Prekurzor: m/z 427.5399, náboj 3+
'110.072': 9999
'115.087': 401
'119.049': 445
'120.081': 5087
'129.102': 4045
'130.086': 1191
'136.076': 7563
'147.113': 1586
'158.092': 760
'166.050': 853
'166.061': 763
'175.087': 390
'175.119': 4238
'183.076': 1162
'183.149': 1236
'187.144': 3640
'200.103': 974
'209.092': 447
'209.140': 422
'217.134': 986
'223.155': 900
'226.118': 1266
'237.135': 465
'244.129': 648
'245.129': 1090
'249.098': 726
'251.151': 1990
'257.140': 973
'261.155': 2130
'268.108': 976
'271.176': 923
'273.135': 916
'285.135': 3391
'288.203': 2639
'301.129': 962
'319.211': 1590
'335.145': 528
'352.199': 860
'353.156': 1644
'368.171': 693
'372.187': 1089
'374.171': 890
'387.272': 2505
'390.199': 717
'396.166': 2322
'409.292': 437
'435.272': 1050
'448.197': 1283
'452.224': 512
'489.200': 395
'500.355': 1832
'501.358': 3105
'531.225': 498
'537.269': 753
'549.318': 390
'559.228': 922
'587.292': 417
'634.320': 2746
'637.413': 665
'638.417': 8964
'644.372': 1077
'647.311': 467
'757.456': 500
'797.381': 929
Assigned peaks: 110.072 is H immonium, 120.081 is F immonium, 129.102 is y1-H2O, 130.086 is y1-NH3, 136.076 is Y immonium, 147.113 is y1, 183.076 is b2-NH3, 200.103 is b2, 244.129 is y2-NH3, 261.155 is y2, 372.187 is y3-H2O, 374.171 is internal PFE, 390.199 is y3, 448.197 is internal FHY, 537.269 is y4, 634.320 is y5, 797.381 is y6
Hits:
#1 AQFHYPFENK - confident
Molecular formula: C61H81N15O16
Monoisotopic mass: 1279.5986 Da
Mass error: -0.5 ppm
Share of listed intensity explained: 40%
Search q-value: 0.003
Protein match: Isoleucine--tRNA ligase, cytoplasmic (LOC118274277, A0A2H1W1Y2)
Location: 537-546
Taxon: Spodoptera frugiperda
Neutral mass: 1279.598 Da
Order not fixed by the main ion series: A1-Q2, F3-H4

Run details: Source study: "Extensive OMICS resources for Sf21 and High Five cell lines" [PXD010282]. Species in the dataset: Spodoptera frugiperda and Trichoplusia ni. Sample details: strain: Sf21; material: cells; extract: tryptic peptides, high pH reversed-phase prefractionated; method: MaxQuant Andromeda peak list, HCD FTMS. The proteins underwent trypsin digestion. Peaks come from MaxQuant's processed lists, in which most multiply charged fragments are given as 1+.